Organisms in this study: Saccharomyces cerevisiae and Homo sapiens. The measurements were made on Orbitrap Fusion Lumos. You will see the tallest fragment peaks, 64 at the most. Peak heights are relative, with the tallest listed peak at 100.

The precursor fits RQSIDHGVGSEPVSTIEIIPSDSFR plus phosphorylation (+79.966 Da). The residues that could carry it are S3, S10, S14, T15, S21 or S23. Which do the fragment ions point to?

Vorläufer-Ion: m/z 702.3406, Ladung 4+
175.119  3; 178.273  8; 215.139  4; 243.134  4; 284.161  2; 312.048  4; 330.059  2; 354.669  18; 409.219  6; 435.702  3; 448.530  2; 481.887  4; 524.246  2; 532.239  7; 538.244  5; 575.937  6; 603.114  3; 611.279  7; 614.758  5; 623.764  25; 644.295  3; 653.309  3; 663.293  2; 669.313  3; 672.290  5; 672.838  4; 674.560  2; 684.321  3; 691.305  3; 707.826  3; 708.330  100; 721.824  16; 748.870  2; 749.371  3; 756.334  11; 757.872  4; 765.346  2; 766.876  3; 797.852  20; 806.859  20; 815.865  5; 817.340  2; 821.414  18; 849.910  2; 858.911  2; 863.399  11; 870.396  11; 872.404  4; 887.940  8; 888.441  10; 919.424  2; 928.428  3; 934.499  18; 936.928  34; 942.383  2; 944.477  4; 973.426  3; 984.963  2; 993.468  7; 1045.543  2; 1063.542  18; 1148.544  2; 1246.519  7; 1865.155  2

The modification resides on S3; written in full, RQS(+79.97)IDHGVGSEPVSTIEIIPSDSFR. With the modification on S3 there is a fit to b6 at 817.340 and b8 at 973.426; with it on S10 there is not. The observation of b11++ at 623.764, b13++ at 721.824 and b11 at 1246.519 is consistent with S3 and inconsistent with S14. Agreement with b11++ at 623.764, b13++ at 721.824 and b11 at 1246.519 is found for S3 but not for T15.

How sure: 85%
Other possibilities: RQSIDHGVGS(+79.97)EPVSTIEIIPSDSFR (15%)
Fragment assignments, taking the likeliest candidate: y1 at 175.119; y3 at 409.219; y4 at 524.246; y5 at 611.279; y6 at 708.330; y6++ at 354.669; y7 at 821.414; y8 at 934.499; y9 at 1063.542; b6 at 817.340; b8 at 973.426; b11 at 1246.519; b11++ at 623.764; b12++ at 672.290; b12+++ at 448.530; b13++ at 721.824; b14++ at 765.346; b15++ at 815.865; b16++ at 872.404; b17++ at 936.928; b18++ at 993.468; y6-NH3 at 691.305; b11-H3PO4 at 1148.544; b11-H2O++ at 614.758; b13-H3PO4++ at 672.838; b14-H2O++ at 756.334; b15-H3PO4++ at 766.876; b15-H2O++ at 806.859; b16-H2O++ at 863.399; b17-H3PO4++ at 887.940; b18-H3PO4++ at 944.477; b18-NH3++ at 984.963; internal TI at 215.139; internal IE at 243.134; internal PVS at 284.161; b17-H3PO4++ isotope at 888.441